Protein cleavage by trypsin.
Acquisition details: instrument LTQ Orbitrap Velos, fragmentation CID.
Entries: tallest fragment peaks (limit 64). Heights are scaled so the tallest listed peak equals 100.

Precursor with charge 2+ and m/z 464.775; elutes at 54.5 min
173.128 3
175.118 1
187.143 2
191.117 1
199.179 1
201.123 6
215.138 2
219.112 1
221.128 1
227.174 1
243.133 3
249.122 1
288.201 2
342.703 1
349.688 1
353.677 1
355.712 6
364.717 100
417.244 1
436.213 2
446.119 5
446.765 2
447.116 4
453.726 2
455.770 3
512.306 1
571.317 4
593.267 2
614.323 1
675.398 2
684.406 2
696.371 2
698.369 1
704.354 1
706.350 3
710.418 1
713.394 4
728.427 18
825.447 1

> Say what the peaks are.
364.717  y6²⁺
728.427  y6
201.123  b2
355.712  y6-H2O²⁺
455.770  p-H2O²⁺
173.128  a2
243.133  int LE
215.138  int TL
187.143  int TL-CO
288.201  y2
417.244  y3
710.418  y6-H2O
512.306  b5
175.118  y1

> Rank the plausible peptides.
LSPTLEIR, probability 95%